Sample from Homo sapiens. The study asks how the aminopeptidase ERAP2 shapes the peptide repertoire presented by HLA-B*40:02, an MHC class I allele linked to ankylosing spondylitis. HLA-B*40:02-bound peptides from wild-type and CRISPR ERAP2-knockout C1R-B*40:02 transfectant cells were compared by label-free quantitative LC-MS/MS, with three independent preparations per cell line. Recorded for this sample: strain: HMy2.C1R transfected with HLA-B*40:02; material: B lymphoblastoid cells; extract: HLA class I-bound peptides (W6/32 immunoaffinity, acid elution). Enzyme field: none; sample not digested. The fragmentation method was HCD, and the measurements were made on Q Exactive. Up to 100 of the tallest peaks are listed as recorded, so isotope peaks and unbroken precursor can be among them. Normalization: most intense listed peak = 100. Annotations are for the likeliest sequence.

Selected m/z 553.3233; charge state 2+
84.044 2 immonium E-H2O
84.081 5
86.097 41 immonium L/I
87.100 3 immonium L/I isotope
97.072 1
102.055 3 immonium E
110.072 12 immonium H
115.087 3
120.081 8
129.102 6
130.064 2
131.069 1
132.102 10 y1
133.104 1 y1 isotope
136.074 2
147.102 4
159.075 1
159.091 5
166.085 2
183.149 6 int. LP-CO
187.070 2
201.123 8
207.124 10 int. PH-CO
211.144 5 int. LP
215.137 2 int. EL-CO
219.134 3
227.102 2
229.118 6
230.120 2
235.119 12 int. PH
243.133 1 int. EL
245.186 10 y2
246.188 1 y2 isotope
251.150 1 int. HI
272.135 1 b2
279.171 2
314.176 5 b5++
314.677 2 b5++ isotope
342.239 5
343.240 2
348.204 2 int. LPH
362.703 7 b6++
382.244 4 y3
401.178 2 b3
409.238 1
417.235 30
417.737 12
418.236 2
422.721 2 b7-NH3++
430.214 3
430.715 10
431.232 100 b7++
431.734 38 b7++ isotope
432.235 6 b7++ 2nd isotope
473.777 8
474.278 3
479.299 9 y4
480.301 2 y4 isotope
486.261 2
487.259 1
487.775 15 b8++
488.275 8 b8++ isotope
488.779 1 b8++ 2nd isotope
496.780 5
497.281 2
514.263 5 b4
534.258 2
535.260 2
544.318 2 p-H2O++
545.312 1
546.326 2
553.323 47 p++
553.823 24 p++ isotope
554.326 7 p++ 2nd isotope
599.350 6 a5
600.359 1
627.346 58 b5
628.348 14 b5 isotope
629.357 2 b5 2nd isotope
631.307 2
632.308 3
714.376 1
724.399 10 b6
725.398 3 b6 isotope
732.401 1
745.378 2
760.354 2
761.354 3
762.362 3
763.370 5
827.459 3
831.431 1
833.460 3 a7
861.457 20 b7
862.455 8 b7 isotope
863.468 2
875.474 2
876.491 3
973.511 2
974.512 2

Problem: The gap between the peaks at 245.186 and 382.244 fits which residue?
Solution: The gap amounts to 137.058; the matching residue is histidine (H) at residue mass 137.059.

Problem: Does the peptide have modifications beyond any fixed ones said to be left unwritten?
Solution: The answer is no.

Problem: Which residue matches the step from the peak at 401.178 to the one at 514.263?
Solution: The gap comes to 113.085. The residue that fits is leucine or isoleucine (L/I), residue mass 113.084.

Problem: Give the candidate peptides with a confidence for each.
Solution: {"RDELLPHIL": "99%"}

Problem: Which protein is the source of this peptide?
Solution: Transportin-1 (TNPO1, Q92973), residues 399 to 407.

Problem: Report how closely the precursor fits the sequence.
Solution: Error in ppm: +2.6 (calculated m/z 553.3218).